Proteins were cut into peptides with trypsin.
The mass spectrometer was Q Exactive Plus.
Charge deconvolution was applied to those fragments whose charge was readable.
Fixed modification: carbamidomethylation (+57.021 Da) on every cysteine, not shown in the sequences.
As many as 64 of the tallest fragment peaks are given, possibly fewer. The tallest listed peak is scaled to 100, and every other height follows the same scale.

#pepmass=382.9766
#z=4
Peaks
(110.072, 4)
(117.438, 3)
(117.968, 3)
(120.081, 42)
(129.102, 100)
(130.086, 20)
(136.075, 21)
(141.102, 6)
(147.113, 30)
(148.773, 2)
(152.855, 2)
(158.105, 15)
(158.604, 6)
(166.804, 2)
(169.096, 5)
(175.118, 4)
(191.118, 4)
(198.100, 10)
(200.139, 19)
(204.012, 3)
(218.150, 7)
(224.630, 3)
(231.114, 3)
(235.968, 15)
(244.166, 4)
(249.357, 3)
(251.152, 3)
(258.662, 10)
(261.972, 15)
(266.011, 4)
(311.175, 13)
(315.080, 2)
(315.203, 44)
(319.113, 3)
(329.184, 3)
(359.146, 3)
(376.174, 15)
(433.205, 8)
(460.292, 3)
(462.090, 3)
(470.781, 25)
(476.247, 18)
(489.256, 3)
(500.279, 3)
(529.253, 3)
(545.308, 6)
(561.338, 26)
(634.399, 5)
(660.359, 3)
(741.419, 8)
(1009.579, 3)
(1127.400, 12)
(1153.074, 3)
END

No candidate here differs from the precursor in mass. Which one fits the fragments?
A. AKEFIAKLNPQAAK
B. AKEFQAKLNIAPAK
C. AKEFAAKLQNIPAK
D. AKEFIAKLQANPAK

The answer is D.

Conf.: firm
Ions assigned:
y1-H2O	129.102
y3	315.203
immonium F	120.081
y1	147.113
y9++	470.781
y1-NH3	130.086
b2	200.139
b4	476.247
y3++	158.105
b3-H2O	311.175
y7	741.419
y2	218.150
int PA-CO	141.102
y3++ M+1	158.604
int PA	169.096
b3	329.184
int FIAK	460.292
y5	500.279